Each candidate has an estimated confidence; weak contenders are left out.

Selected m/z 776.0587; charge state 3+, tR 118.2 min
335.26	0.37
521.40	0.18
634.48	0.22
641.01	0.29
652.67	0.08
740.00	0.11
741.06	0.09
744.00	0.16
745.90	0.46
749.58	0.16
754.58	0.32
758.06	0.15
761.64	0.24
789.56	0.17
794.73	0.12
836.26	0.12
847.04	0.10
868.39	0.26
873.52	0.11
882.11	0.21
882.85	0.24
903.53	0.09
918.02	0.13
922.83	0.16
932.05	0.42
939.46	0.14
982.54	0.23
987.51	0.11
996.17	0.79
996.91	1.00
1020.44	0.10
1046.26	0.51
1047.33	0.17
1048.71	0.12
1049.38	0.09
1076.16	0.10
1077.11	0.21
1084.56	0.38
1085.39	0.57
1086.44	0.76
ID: [+229.1629]-GYAIC[+57.0215]QTTRPLSWVEC[+57.0215]R, 99%
Modifications: a TMT 6/10/11-plex tag on the N-terminus, carbamidomethylation on C5 and carbamidomethylation on C16
Precursor error: -0.8 ppm
Bond coverage: 11 of 16
Source protein: Slit homolog 1 protein (SLIT1, O75093)
Location: 1473-1489
Taxon: Homo sapiens
Fragment assignments:
mz,ion
996.91,b15++
745.90,b11++
932.05,b14++
335.26,y2
641.01,b9++
882.85,b13++
634.48,b4
521.40,b3
789.56,b12++
749.58,y5
939.46,y15++
836.26,y6
873.52,b13-H2O++
1020.44,y16++
847.04,y13++
903.53,y14++
652.67,y10++

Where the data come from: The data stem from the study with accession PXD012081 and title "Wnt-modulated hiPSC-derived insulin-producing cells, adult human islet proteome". This one is from Homo sapiens. Recorded for this sample: run type: fraction series; material: hiPSC-derived pancreatic endocrine cells and adult pancreatic islets (mixed in TMT pool); extract: basic pH reversed-phase peptide fraction. The peptides come from proteins digested with trypsin. MS instrument: Orbitrap Fusion | fragmentation: CID. MS2 resolution: low (0.5 m/z tolerance).